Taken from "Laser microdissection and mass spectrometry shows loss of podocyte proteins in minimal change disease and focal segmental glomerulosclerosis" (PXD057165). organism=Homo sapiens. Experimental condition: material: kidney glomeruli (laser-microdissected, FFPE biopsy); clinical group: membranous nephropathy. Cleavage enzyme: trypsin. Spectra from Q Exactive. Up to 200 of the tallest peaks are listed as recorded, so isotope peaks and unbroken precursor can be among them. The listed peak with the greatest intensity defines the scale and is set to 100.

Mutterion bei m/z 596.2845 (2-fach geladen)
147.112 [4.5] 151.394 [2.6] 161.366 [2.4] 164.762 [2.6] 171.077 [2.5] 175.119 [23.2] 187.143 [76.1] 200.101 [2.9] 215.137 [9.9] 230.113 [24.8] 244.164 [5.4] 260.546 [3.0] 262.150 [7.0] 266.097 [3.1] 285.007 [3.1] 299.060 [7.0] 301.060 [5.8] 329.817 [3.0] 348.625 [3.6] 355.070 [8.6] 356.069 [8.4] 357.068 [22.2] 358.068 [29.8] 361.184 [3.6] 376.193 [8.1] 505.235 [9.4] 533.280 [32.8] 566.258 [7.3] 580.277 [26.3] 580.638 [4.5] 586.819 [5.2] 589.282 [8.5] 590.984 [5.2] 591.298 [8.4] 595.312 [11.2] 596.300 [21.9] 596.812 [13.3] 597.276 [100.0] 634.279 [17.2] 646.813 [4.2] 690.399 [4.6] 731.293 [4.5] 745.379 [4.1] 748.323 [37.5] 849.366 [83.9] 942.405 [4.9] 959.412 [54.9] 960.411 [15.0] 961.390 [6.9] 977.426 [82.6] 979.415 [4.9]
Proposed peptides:
  TLQTNEENSR - 0.99
Formula: C46H78N16O21
Calculated mass: 1190.5527 Da
Explained intensity: 53%
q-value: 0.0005
From protein: Complement receptor type 1 (CR1, P17927)
Position in protein: 2027-2036
Residues whose order the peaks leave open: T1-L2
Peak identities: {"175.119": "y1", "187.143": "a2", "215.137": "b2", "230.113": "QT internal", "262.150": "y2", "376.193": "y3", "505.235": "y4", "634.279": "y5", "731.293": "y6-NH3", "748.323": "y6", "849.366": "y7", "959.412": "y8-H2O", "960.411": "y8-H2O isotope", "977.426": "y8"}